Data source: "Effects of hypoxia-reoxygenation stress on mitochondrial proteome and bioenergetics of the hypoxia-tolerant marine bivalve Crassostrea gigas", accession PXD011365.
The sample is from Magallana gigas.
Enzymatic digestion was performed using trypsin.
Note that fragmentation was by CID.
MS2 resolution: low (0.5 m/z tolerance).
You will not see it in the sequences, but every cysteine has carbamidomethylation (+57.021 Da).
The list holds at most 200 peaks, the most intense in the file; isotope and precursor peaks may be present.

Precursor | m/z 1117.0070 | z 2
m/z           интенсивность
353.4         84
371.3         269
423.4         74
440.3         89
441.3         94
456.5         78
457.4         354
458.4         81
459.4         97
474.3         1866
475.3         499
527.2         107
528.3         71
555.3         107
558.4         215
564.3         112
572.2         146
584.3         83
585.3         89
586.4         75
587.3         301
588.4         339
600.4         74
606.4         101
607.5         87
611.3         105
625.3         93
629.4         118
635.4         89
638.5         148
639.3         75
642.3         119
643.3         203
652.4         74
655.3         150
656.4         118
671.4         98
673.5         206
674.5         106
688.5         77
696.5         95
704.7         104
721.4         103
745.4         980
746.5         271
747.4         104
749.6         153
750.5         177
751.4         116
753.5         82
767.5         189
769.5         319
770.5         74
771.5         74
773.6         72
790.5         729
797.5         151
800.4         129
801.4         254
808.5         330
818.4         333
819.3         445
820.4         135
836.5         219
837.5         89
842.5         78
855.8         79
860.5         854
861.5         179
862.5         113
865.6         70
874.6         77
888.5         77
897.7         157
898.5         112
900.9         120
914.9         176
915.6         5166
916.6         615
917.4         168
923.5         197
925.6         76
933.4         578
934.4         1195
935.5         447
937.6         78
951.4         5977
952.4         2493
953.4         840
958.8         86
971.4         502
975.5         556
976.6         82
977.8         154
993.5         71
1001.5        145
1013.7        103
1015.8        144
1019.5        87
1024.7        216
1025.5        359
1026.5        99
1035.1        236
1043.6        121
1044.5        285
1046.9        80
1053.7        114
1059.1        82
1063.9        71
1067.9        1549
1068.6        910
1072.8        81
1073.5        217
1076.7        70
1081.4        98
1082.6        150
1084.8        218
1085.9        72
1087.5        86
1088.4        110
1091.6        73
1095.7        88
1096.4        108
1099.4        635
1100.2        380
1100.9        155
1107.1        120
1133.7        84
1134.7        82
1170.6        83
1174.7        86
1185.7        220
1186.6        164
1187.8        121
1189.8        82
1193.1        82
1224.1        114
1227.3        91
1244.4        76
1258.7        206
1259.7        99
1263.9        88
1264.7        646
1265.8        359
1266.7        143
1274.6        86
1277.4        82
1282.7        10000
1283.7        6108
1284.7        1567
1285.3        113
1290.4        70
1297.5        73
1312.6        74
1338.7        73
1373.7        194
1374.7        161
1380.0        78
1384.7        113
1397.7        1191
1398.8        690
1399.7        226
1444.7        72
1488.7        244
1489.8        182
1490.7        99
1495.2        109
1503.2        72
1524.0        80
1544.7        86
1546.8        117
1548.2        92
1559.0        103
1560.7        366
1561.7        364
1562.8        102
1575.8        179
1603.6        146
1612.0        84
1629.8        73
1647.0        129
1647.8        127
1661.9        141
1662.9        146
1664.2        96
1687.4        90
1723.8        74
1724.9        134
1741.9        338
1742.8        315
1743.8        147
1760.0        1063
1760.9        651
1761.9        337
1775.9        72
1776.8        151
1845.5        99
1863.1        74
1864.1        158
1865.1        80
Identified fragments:
| m/z | ion |
|---|---|
| 371.3 | b3 |
| 457.4 | y4-NH3 |
| 458.4 | y4-NH3 13C |
| 474.3 | y4 |
| 475.3 | y4 13C |
| 587.3 | y5 |
| 673.5 | b6 |
| 674.5 | b6 13C |
| 745.4 | y7 |
| 746.5 | y7 13C |
| 808.5 | a7 |
| 818.4 | b7-H2O |
| 819.3 | b7-NH3 |
| 820.4 | b7-NH3 13C |
| 836.5 | b7 |
| 837.5 | b7 13C |
| 860.5 | y8 |
| 861.5 | y8 13C |
| 933.4 | b8-H2O |
| 934.4 | b8-NH3 |
| 935.5 | b8-NH3 13C |
| 951.4 | b8 |
| 952.4 | b8 13C |
| 975.5 | y9 |
| 976.6 | y9 13C |
| 1073.5 | y19++ |
| 1185.7 | y11 |
| 1186.6 | y11 13C |
| 1258.7 | b11 |
| 1259.7 | b11 13C |
| 1264.7 | y12-H2O |
| 1265.8 | y12-H2O 13C |
| 1282.7 | y12 |
| 1283.7 | y12 13C |
| 1397.7 | y13 |
| 1398.8 | y13 13C |
| 1488.7 | b13 |
| 1489.8 | b13 13C |
| 1560.7 | y14 |
| 1561.7 | y14 13C |
| 1741.9 | b16-H2O |
| 1760.0 | b16 |
| 1760.9 | b16 13C |
Possible sequences: {"SPWSNTYDPPLDDGTLPSDR": 0.99}
Modifications: none
Molecular formula: C97H141N25O36
Bond coverage: 11 of 19
Observed mass: 2231.999 Da